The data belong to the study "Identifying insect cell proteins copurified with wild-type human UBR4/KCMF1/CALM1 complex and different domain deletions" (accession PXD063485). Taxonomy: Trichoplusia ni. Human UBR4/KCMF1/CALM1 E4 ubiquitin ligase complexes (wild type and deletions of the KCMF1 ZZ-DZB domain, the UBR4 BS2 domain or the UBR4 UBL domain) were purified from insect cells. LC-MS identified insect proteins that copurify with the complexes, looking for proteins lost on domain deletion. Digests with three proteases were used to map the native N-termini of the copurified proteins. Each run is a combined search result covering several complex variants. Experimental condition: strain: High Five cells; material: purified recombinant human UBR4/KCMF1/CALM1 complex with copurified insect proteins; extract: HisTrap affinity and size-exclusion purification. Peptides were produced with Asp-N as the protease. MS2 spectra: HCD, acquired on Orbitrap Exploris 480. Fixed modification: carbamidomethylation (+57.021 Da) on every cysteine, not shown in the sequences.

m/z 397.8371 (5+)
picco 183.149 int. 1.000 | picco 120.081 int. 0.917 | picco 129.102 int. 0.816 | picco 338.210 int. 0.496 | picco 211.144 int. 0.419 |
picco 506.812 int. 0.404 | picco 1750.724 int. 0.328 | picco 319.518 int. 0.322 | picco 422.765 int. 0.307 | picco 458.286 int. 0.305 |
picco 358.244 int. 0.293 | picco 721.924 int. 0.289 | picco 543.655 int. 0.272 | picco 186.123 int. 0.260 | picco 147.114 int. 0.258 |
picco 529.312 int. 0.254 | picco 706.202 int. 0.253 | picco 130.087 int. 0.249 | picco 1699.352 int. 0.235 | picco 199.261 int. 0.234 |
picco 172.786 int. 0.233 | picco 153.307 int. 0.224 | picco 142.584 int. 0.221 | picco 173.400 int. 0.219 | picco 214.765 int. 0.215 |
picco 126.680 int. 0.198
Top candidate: PLFGKSQKSPAELVRSLK (90%)
Modifications: none | Intensity explained: 65% | Organism: Trichoplusia ni | Order taken from the database: P1-L2, F3-K5, S6-S9, L13-L17
Fragment assignments: 120.081 -> imm. F; 129.102 -> y1-H2O; 130.087 -> y1-NH3; 147.114 -> y1; 183.149 -> a2; 186.123 -> GK internal; 211.144 -> b2; 338.210 -> y9³⁺; 358.244 -> y6²⁺; 422.765 -> y7²⁺; 458.286 -> y8²⁺; 506.812 -> y9²⁺; 721.924 -> y13²⁺